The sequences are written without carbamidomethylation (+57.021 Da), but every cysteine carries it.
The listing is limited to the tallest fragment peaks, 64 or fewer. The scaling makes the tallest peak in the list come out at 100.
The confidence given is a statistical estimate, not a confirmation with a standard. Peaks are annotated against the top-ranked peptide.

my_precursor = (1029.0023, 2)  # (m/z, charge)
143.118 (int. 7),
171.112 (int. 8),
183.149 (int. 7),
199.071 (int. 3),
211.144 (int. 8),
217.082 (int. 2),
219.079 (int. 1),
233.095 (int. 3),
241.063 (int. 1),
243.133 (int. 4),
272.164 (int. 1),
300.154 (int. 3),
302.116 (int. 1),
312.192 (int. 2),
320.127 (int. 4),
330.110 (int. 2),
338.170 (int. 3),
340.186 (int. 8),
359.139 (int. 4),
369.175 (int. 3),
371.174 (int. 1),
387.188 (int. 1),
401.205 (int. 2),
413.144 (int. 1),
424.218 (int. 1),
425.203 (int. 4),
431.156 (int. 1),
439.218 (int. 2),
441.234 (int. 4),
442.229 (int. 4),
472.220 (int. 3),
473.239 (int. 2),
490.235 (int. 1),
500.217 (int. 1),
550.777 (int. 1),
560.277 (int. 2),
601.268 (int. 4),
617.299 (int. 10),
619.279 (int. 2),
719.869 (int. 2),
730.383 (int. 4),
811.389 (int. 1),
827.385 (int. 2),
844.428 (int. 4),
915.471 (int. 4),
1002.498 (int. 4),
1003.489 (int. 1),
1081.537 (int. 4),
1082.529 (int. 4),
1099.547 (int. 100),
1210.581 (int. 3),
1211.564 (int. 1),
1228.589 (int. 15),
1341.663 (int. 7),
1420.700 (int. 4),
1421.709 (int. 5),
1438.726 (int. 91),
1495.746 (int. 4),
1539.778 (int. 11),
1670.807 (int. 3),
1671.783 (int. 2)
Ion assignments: 473.239 -> y5; 560.277 -> y6 +S; 617.299 -> y7 +G; 730.383 -> y8 +I; 844.428 -> y9 +N; 915.471 -> y10 +A; 1002.498 -> y11 +S; 1099.547 -> y12 +P; 1228.589 -> y13 +E; 1341.663 -> y14 +L; 1438.726 -> y15 +P; 719.869 -> y15++; 1539.778 -> y16 +T; 1670.807 -> y17 +M; 171.112 -> b2 +GL; 300.154 -> b3 +E; 387.188 -> b4 +S; 619.279 -> b6 +MT; 827.385 -> y9-NH3; 1081.537 -> y12-H2O; 1082.529 -> y12-NH3; 1210.581 -> y13-H2O; 1211.564 -> y13-NH3; 1420.700 -> y15-H2O; 1421.709 -> y15-NH3; 369.175 -> b4-H2O; 500.217 -> b5-H2O; 601.268 -> b6-H2O; 811.389 -> b8-H2O; 143.118 -> a2; 272.164 -> a3; 183.149 -> int. PL-CO; 199.071 -> int. ES-H2O; 211.144 -> int. PL; 217.082 -> int. ES; 219.079 -> int. SM; 233.095 -> int. MT; 243.133 -> int. LE; 302.116 -> int. SMT-H2O; 312.192 -> int. TPL; 320.127 -> int. SMT; 340.186 -> int. PLE; 441.234 -> int. TPLE
Suggested sequence: GLESMTPLEPSANIGSGAGP[Oxidation]R, probability 70%

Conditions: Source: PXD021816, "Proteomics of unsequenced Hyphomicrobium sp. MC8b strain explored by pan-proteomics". The sample material stems from Hyphomicrobium sp. MC8b. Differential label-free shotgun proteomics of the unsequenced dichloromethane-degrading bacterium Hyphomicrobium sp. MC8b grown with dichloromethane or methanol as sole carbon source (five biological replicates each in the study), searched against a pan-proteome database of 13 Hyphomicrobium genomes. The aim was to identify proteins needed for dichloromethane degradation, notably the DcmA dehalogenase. Sample conditions: strain: MC8b; material: cells; medium: mineral minimal medium; time: exponential phase; genome: PRJEB40967. Digestion was done with trypsin. What were the spectra measured on? Q Exactive HF.